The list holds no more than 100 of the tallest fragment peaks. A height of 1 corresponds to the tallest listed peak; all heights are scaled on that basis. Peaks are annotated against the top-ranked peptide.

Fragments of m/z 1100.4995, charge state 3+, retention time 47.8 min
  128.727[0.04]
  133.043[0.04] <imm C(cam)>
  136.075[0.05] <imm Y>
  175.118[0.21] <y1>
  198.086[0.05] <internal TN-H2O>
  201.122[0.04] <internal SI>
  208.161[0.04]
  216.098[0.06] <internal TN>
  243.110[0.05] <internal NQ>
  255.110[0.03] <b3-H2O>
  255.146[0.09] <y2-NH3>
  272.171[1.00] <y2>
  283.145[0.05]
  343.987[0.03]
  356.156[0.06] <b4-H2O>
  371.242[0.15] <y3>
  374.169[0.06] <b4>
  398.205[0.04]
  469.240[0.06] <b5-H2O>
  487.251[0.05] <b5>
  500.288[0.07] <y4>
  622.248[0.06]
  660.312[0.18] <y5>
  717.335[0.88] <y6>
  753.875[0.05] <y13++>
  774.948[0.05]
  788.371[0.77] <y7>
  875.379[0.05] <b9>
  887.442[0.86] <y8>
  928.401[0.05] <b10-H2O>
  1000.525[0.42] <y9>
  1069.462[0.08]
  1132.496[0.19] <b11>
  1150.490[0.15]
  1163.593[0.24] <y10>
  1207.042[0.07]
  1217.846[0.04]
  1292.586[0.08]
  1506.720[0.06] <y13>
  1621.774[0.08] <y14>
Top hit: GTNTIDGSEAWC(cam)SSIVDTNQYIVAGC(cam)EVPR
Chance of being right: 0.99
Close rivals: none close
Modified residues: carbamidomethylation on C12 and carbamidomethylation on C26
Monoisotopic mass: 3298.4871 Da
Mass error: -3.1 ppm
Share of listed intensity explained: 89%
Cleavages seen: 16 of 29
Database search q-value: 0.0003
Residues the ladder does not order: G1-T4, D6-E9, A10-W11, C12-V16, T18-Q20

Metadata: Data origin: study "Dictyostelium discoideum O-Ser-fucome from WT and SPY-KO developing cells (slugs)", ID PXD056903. Organism of origin: Dictyostelium discoideum. Experimental condition: strain: AX3; genotype: wild type; treatment: immunoprecipitation with anti-O-Ser-fucose antibody; extract: anti-FOS immunoprecipitate. Digested with trypsin. Run on Q Exactive Plus, fragmented with HCD.